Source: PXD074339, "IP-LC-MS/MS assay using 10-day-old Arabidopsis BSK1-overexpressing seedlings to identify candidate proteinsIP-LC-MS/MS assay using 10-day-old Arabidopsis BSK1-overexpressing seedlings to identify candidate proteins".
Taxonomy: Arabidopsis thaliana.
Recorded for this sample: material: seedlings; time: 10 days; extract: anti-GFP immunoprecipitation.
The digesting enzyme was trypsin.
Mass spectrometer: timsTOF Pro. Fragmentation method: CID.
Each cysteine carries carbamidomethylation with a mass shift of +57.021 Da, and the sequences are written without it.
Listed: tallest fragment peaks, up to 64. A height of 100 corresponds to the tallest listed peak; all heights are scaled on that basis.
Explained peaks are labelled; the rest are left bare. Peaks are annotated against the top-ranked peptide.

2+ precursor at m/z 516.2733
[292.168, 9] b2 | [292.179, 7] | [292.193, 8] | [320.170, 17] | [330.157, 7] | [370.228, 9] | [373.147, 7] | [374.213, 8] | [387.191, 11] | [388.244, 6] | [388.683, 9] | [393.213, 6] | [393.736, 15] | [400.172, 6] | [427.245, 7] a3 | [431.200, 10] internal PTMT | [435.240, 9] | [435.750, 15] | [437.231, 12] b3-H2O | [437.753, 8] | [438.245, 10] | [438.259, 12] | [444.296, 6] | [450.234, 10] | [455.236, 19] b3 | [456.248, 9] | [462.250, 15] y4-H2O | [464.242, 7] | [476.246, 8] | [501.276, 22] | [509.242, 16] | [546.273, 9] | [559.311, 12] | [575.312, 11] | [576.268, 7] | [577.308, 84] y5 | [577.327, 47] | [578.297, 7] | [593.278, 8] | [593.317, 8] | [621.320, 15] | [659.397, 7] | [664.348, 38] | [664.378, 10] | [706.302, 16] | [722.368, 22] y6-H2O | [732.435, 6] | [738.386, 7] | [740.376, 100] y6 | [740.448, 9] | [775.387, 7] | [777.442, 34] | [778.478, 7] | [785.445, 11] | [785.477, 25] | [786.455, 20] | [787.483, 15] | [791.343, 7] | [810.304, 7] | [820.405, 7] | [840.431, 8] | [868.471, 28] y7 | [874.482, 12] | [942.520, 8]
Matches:
1. YKYPTMTK (prob. 0.75)
Neutral mass: 1030.532 Da